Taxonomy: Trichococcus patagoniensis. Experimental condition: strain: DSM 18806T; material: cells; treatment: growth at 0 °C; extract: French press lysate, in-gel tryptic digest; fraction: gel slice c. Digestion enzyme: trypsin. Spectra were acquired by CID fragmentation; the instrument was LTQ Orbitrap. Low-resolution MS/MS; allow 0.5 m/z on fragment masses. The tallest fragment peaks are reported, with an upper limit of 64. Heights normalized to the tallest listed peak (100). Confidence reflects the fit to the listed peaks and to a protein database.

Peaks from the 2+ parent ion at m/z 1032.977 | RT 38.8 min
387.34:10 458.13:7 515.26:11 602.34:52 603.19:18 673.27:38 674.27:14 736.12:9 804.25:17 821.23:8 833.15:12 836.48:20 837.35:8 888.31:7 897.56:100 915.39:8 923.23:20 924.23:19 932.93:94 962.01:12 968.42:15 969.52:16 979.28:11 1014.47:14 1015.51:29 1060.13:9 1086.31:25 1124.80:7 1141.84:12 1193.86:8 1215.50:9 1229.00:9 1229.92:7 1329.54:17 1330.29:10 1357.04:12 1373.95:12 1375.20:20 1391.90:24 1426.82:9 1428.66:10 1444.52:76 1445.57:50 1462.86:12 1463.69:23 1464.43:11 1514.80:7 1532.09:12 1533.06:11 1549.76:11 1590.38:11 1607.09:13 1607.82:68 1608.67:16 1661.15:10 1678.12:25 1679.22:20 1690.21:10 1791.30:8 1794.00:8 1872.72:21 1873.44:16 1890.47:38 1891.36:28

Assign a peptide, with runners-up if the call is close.
TVAWYDNEM[Dioxidation]SYASQLVR
How sure: 90%

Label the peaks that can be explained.
387.34 = y3, 458.13 = b4, 515.26 = y4, 602.34 = y5, 673.27 = y6, 674.27 = y6 M+1, 736.12 = b6, 804.25 = y13(2+), 833.15 = b7-NH3, 836.48 = y7, 837.35 = y7 M+1, 888.31 = y14-H2O(2+), 897.56 = y14(2+), 923.23 = y8, 932.93 = y15(2+), 979.28 = b8, 1086.31 = y9, 1215.50 = y10, 1329.54 = y11, 1444.52 = y12, 1445.57 = y12 M+1, 1463.69 = b12, 1607.82 = y13, 1608.67 = y13 M+1, 1872.72 = b16-H2O, 1890.47 = b16, 1891.36 = b16 M+1

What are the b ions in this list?
b4, b6, b8, b12 and b16.

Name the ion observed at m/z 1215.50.
mz=1215.50; ion=y10; description=the last 10 residues (EMSYASQLVR), charge 1+

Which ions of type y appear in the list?
y3, y4, y5, y6, y7, y8, y9, y10, y11, y12, y13, y14 and y15.

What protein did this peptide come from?
Glyceraldehyde-3-phosphate dehydrogenase (C8U37_105161, A0A2T5IN64), residues 309 to 325.